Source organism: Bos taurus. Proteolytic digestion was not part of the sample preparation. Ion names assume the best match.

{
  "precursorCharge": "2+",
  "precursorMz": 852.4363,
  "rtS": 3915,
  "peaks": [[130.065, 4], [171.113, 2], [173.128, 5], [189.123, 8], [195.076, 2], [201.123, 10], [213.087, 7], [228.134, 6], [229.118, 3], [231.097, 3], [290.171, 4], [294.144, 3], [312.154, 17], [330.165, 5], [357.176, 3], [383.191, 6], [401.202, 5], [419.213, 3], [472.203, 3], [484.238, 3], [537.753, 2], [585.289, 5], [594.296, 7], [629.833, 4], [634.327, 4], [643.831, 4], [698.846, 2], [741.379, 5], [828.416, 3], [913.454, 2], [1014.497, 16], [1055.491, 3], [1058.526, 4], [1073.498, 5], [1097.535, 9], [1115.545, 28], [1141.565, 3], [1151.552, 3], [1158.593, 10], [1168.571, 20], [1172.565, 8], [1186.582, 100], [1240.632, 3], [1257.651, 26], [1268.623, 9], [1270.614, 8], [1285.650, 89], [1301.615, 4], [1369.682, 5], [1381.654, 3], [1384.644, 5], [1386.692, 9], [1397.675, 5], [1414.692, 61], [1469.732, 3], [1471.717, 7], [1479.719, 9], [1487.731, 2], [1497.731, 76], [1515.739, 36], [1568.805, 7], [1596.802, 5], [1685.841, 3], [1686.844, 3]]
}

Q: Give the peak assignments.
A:
- 171.113: y2-H2O
- 173.128: internal TV-CO
- 189.123: y2
- 201.123: internal TV
- 213.087: internal ET-H2O
- 228.134: b2
- 229.118: internal DL
- 231.097: internal ET
- 290.171: y3
- 312.154: internal VET-H2O
- 330.165: internal VET
- 357.176: b3
- 401.202: y4-H2O
- 419.213: y4
- 472.203: b4
- 585.289: b5
- 634.327: b11-H2O 2+
- 698.846: b12-H2O 2+
- 828.416: b7
- 1014.497: b8
- 1097.535: b9-H2O
- 1115.545: b9
- 1158.593: a10
- 1168.571: b10-H2O
- 1186.582: b10
- 1257.651: a11
- 1268.623: b11-NH3
- 1285.650: b11
- 1386.692: a12
- 1397.675: b12-NH3
- 1414.692: b12
- 1497.731: b13-H2O
- 1515.739: b13
- 1596.802: b14-H2O

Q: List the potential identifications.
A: LNEDLRSWTAVETVA
ID confidence: 0.99